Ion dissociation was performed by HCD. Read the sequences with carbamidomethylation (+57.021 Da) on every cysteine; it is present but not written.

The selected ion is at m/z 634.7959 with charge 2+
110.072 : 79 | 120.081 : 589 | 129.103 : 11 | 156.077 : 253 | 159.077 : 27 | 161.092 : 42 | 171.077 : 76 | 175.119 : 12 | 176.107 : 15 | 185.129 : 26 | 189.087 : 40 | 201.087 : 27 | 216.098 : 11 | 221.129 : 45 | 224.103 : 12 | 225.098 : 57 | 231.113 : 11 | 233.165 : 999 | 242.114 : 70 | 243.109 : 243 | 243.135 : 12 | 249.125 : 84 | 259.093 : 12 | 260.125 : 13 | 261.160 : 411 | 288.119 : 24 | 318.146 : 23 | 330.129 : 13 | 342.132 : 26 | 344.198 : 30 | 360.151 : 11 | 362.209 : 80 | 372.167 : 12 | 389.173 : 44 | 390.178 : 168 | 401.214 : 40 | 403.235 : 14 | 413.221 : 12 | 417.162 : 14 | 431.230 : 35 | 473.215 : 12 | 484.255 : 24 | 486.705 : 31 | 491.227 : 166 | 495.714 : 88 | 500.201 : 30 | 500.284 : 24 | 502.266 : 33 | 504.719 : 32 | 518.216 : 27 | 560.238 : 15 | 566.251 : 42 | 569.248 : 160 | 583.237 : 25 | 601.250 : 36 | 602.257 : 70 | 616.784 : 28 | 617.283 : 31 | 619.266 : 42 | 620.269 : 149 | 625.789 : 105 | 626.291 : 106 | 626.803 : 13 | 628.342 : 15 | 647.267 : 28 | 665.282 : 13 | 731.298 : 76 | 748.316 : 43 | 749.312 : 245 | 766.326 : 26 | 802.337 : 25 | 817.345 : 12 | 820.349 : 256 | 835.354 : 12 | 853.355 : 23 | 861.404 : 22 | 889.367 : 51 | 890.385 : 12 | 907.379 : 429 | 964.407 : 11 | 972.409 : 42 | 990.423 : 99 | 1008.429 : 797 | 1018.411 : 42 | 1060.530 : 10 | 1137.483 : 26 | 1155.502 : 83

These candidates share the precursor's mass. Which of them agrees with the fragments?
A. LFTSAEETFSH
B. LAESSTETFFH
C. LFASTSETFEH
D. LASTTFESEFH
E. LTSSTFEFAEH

A
Ion matches (b and y): 13 for A, 3 for B, 6 for C, 3 for D and 3 for E.

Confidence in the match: very strong
Assigned peaks: 110.072 [imm. H] | 120.081 [imm. F] | 156.077 [y1] | 159.077 [internal SA] | 161.092 [internal TS-CO] | 171.077 [internal TS-H2O] | 189.087 [internal TS] | 201.087 [internal AE] | 221.129 [internal FT-CO] | 225.098 [y2-H2O] | 231.113 [internal FT-H2O] | 233.165 [a2] | 242.114 [internal TSA-H2O] | 243.109 [y2] | 249.125 [internal FT] | 259.093 [internal EE] | 260.125 [internal TSA] | 261.160 [b2] | 288.119 [internal SAE] | 330.129 [internal AEE] | 344.198 [b3-H2O] | 362.209 [b3] | 372.167 [y3-H2O] | 390.178 [y3] | 417.162 [internal SAEE] | 431.230 [b4-H2O] | 473.215 [y4-H2O] | 491.227 [y4] | 495.714 [y9-H2O++] | 502.266 [b5-H2O] | 504.719 [y9++] | 569.248 [y10-H2O++] | 602.257 [y5-H2O] | 620.269 [y5] | 625.789 [precursor-H2O++] | 626.291 [precursor-H2O++ isotope] | 731.298 [y6-H2O] | 749.312 [y6] | 802.337 [y7-H2O] | 820.349 [y7] | 861.404 [b8-H2O] | 889.367 [y8-H2O] | 907.379 [y8] | 990.423 [y9-H2O] | 1008.429 [y9] | 1137.483 [y10-H2O] | 1155.502 [y10]